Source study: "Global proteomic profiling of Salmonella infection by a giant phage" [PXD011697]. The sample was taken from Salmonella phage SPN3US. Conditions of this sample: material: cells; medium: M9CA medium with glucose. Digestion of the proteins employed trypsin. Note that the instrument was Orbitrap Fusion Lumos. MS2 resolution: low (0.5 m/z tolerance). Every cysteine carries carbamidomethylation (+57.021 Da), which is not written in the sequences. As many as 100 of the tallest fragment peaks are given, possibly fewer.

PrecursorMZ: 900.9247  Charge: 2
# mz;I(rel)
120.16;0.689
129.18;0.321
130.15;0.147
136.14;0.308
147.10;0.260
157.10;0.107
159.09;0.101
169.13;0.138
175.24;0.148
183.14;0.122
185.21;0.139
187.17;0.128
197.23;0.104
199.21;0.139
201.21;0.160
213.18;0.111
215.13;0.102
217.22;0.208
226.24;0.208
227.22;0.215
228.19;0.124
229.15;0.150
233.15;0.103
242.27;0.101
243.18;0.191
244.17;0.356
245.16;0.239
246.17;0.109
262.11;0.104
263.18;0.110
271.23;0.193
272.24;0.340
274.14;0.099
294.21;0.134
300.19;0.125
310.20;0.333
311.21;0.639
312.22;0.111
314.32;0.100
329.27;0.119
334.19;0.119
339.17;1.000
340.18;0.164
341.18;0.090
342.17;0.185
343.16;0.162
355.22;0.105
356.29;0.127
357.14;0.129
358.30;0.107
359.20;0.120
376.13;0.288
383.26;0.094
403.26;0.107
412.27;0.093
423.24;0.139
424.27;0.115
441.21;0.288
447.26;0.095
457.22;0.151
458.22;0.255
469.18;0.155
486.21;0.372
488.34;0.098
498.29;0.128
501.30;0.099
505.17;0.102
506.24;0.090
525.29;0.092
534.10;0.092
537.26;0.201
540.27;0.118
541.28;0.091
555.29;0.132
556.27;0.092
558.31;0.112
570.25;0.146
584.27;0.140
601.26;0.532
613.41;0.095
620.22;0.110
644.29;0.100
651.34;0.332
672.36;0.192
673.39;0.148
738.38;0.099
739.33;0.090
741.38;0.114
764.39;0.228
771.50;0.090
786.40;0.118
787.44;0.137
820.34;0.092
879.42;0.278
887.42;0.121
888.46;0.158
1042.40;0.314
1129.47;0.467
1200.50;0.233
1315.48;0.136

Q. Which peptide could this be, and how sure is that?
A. (-17.03)-QNLFDASYDINNLYK (99%)

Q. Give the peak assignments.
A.
* 147.10 = y1
* 310.20 = y2
* 423.24 = y3
* 537.26 = y4
* 651.34 = y5
* 764.39 = y6
* 879.42 = y7
* 1042.40 = y8
* 1129.47 = y9
* 1200.50 = y10
* 1315.48 = y11
* 339.17 = b3
* 486.21 = b4
* 601.26 = b5
* 672.36 = b6
* 129.18 = y1-H2O
* 469.18 = b4-NH3
* 584.27 = b5-NH3
* 741.38 = b7-H2O
* 311.21 = a3
* 458.22 = a4
* 644.29 = a6
* 120.16 = immonium F
* 136.14 = immonium Y